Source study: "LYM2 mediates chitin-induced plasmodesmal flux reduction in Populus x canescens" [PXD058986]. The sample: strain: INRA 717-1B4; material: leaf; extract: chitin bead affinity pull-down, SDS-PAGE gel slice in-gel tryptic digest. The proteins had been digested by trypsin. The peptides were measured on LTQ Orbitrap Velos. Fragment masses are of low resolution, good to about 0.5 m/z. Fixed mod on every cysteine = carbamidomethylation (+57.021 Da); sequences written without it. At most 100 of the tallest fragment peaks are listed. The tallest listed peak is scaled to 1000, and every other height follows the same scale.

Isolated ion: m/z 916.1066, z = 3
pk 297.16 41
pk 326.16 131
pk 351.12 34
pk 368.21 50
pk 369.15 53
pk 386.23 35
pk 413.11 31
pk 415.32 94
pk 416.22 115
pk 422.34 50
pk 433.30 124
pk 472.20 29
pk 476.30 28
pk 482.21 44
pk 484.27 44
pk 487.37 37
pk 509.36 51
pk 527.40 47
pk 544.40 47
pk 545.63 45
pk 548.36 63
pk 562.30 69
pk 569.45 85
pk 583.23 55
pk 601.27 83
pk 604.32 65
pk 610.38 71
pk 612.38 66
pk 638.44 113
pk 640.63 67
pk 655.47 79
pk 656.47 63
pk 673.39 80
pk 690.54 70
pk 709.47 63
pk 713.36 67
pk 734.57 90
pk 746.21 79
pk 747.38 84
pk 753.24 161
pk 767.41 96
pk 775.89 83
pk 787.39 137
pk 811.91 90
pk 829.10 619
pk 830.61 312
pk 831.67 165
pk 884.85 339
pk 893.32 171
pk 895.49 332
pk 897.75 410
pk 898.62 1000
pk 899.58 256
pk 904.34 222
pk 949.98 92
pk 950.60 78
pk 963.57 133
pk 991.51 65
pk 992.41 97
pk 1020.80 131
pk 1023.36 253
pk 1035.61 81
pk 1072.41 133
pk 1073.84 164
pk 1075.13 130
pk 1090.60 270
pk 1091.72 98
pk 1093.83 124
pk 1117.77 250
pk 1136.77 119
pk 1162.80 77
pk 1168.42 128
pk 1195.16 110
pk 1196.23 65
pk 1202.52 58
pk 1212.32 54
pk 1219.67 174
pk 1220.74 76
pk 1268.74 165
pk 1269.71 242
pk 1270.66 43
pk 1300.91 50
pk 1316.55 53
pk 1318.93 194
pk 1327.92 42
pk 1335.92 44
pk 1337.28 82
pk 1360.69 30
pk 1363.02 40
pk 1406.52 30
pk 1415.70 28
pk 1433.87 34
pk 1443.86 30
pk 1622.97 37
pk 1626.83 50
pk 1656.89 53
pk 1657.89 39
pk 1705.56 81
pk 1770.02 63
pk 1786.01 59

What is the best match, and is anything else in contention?
PLDSTSTM(ox)LQPQIVGEEHYETAQR
Confidence in the match: 99%

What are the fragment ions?
829.10 (y14(2+)); 1090.60 (b10); 1023.36 (y17(2+)); 904.34 (y7); 1219.67 (y10); 893.32 (y15(2+)); 1268.74 (y22(2+)); 1073.84 (y18(2+)); 1072.41 (b19(2+)); 326.16 (b3); 1136.77 (b20(2+)); 1091.72 (b10+i); 767.41 (y6); 601.27 (b6); 1220.74 (y10+i); 610.38 (y10(2+)); 604.32 (y5); 1656.89 (y14); 1657.89 (y14+i); 413.11 (b4)

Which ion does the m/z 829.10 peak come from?
The peak at m/z 829.10 is y14(2+): the last 14 residues (PQIVGEEHYETAQR), charge 2+.

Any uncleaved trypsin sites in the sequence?
It has none.